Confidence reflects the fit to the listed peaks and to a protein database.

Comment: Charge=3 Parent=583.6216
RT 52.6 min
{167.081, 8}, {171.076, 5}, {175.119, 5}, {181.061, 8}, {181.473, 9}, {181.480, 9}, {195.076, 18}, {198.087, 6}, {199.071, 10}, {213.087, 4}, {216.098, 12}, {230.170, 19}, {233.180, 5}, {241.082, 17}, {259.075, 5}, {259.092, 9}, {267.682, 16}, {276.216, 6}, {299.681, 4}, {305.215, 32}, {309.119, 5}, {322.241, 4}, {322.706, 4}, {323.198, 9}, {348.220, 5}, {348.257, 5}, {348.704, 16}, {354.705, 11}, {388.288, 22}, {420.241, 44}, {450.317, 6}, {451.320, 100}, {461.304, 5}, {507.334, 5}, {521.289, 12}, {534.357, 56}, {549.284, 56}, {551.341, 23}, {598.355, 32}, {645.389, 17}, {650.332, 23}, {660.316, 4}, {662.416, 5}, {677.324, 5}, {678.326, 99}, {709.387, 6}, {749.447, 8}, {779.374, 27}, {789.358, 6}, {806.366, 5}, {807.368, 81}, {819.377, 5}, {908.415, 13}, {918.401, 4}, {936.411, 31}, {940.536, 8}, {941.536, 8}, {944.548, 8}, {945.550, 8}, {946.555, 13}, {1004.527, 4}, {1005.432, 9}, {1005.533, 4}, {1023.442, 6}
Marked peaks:
- 451.320: y1 +K[+304.2071]
- 598.355: y2 +M[+15.9949]
- 299.681: y2²⁺
- 420.241: b1 +[+304.2071]-D
- 549.284: b2 +E
- 678.326: b3 +E
- 807.368: b4 +E
- 936.411: b5 +E
- 1023.442: b6 +S
- 534.357: y2-CH4SO
- 267.682: y2-CH4SO²⁺
- 662.416: y3-CH4SO
- 709.387: y3-NH3
- 749.447: y4-CH4SO
- 660.316: b3-H2O
- 789.358: b4-H2O
- 918.401: b5-H2O
- 1005.432: b6-H2O
- 521.289: a2
- 650.332: a3
- 779.374: a4
- 908.415: a5
- 198.087: internal SQ-H2O
- 216.098: internal SQ
- 241.082: internal EE-H2O
- 259.092: internal EE
- 305.215: tag ion
Peptide: [+304.2071]-DEEEESQM[+15.9949]K[+304.2071]
ID confidence: firm
Mods: a TMTpro tag on the N-terminus, oxidation on M8 and a TMTpro tag on K9
Formula: C59[13C]14H119N13[15N]4O29S
Explained intensity: 70%
Cleavages seen: 8 of 8
Source protein: Drebrin (Dbn1, Q9QXS6)
Residues: 262-270
Taxon: Mus musculus

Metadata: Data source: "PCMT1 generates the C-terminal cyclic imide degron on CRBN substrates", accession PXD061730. The study's record names Homo sapiens and Mus musculus. Urea lysis, reduction and alkylation, methanol-chloroform precipitation, Lys-C/trypsin digestion, TMTpro 16-plex labelling, high-pH reverse-phase fractionation into 20 pooled fractions, LC-MS/MS on an Orbitrap Eclipse. Experimental condition: run type: fraction series; material: hippocampus; tmt channels: wild type and Crbn knockout mice (4 each); fraction: 14. Protein digestion was performed with trypsin. Which instrument and fragmentation? Orbitrap Eclipse and HCD.